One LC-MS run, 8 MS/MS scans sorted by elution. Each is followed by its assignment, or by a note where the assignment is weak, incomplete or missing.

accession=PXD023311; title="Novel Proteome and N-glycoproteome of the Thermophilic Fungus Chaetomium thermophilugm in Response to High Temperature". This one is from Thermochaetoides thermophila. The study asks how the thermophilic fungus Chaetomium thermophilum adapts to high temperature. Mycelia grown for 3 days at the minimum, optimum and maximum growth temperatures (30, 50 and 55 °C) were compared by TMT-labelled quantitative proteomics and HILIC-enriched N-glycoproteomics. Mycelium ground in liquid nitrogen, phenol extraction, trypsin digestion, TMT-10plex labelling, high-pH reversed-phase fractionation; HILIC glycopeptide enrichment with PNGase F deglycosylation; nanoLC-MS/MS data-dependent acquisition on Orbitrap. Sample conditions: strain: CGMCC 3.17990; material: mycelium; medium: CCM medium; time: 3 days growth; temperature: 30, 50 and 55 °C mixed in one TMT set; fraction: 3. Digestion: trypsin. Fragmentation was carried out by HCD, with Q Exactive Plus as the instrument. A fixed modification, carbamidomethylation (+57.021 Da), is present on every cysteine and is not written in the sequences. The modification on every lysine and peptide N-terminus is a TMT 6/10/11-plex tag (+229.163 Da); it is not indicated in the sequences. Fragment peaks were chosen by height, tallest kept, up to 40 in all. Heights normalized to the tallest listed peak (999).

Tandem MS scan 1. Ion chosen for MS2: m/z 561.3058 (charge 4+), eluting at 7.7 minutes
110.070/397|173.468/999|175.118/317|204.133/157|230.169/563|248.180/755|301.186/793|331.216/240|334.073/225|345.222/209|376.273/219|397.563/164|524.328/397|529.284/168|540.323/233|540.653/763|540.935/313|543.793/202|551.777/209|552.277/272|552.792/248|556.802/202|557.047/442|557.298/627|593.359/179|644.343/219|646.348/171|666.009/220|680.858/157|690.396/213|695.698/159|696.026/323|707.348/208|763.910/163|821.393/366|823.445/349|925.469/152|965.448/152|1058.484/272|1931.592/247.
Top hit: EGVENGENHKEGQK [very likely, 85%]
Mods: only the fixed ones | Explained intensity: 31% | Protein match: Uncharacterized protein (CTHT_0060540, G0SF23) | Protein positions: 560-573
Ion assignments:
557.298: precursor-NH3++++ isotope
230.169: intact tag
557.047: precursor-NH3++++
524.328: y5++
110.070: imm. H
1058.484: b8
331.216: a1
644.343: b4
376.273: y1
690.396: y4
556.802: precursor-H2O++++
925.469: b13-NH3++

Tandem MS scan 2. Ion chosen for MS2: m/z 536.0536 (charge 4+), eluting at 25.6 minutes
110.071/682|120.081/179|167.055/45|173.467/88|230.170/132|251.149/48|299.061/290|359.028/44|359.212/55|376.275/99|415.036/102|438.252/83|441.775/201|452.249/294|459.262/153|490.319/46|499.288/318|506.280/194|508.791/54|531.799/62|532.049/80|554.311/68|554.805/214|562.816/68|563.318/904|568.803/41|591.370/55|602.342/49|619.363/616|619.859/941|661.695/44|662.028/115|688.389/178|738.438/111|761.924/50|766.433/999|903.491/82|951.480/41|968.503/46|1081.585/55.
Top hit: no peptide assigned

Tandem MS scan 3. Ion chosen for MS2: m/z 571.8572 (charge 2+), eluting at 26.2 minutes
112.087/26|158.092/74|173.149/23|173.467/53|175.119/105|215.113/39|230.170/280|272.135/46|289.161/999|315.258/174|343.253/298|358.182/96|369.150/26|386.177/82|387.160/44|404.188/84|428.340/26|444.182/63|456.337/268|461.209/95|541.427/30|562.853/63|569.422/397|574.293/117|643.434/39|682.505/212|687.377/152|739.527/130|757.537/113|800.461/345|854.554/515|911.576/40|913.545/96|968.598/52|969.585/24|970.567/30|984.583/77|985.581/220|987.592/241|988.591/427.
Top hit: none found

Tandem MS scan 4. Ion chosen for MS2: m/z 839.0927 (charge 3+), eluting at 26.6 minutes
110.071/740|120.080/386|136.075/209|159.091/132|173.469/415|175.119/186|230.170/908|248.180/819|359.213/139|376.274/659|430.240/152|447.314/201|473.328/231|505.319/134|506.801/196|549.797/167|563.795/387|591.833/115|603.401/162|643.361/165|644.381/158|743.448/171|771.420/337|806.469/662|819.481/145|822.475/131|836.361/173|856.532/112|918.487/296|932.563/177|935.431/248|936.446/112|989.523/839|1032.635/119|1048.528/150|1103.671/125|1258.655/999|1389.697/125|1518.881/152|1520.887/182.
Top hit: ALNDAGFAHMPLIVGCGAQSTR [very likely, 90%]
Mods: only the fixed ones | Explained intensity: 50% | Protein match: Putative dihydrodipicolinate protein (CTHT_0040680, G0SA18) | Protein positions: 129-150
Ion assignments:
1258.655: y12
230.170: intact tag
989.523: b8
110.071: imm. H
563.795: b9++
120.080: imm. F
771.420: b6
918.487: b7
935.431: y9
175.119: y1
836.361: y8
643.361: b4
1048.528: y10
1389.697: y13

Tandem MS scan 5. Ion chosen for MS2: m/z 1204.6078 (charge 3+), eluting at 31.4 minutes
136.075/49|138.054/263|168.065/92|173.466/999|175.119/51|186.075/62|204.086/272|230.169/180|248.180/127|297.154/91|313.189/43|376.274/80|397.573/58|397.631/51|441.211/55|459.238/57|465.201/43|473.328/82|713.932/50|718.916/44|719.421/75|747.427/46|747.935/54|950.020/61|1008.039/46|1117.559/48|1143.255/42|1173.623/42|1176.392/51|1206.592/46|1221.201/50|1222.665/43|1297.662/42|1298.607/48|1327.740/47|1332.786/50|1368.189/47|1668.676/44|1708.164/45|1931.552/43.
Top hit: not identified

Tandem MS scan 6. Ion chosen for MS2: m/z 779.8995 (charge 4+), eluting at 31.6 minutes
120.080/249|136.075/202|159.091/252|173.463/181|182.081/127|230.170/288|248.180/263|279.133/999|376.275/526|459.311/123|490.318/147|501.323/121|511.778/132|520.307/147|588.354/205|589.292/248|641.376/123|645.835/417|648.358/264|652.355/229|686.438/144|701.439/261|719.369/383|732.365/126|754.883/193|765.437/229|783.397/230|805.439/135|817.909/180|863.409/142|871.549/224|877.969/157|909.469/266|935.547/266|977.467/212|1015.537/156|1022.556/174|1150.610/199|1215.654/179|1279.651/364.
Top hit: none found

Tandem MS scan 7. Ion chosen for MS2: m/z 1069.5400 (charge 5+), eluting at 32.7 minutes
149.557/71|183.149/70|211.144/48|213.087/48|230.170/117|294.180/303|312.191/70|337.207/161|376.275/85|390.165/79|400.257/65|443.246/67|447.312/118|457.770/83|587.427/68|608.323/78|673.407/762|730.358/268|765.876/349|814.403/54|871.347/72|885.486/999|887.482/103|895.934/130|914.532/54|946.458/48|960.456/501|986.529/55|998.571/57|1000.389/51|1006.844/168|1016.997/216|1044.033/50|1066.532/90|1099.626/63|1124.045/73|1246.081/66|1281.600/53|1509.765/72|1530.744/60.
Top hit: unknown

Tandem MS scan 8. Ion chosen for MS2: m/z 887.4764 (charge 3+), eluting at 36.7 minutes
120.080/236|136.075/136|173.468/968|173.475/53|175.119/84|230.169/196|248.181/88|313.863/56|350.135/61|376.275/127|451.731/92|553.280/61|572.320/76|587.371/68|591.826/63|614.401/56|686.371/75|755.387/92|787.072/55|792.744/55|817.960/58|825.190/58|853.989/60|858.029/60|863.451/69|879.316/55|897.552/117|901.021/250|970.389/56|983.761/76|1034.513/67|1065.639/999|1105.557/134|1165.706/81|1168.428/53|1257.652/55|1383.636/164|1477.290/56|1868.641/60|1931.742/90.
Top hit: unassigned